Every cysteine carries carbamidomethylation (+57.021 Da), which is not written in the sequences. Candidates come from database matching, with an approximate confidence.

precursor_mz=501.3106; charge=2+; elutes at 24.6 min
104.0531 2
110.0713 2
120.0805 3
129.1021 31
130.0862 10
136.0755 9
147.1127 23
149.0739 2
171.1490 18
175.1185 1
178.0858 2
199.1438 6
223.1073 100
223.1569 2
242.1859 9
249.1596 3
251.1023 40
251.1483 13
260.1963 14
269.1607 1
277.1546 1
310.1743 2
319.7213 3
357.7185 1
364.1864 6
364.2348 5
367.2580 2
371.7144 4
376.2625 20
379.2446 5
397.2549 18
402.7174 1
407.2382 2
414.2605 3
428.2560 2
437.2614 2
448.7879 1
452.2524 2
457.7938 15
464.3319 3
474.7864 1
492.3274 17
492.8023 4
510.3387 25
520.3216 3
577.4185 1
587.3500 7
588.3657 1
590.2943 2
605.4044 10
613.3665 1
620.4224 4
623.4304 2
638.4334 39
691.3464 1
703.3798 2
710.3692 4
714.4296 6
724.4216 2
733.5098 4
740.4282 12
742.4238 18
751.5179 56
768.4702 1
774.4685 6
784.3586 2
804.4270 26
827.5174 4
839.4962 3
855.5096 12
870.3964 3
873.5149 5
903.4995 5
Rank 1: SYLKIHLK (99%)
Chemical formula: C48H80N12O11
Calculated mass: 1000.6070 Da
Precursor mass error: -0.3 ppm
Cleavages seen: 7 of 7
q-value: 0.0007
Neutral mass: 1000.607 Da
Specificity: one end was not made by the enzyme
Order not shown by the fragments: none
Peak annotations: 223.1073 [a2], 751.5179 [y6], 251.1023 [b2], 638.4334 [y5], 129.1021 [y1-H2O], 510.3387 [y4], 147.1127 [y1], 376.2625 [y6^2], 742.4238 [b6], 397.2549 [y3], 492.3274 [y4-H2O], 457.7938 [y7^2], 260.1963 [y2], 251.1483 [internal-IH], 855.5096 [b7], 130.0862 [y1-NH3], 242.1859 [y2-H2O], 136.0755 [immonium Y], 587.3500 [b5-H2O], 714.4296 [a6], 364.1864 [b3], 364.2348 [internal-IHL], 379.2446 [y3-H2O], 371.7144 [b6^2], 827.5174 [a7], 249.1596 [internal-YL-CO], 319.7213 [y5^2], 428.2560 [b7^2], 110.0713 [immonium H], 223.1569 [internal-IH-CO], 277.1546 [internal-YL]

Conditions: Conditions of this sample: run type: standard; material: synthetic tryptic peptide pool. Mass spectrometer: Orbitrap Fusion ETD. Fragmentation method: HCD. Source: synthetic peptides.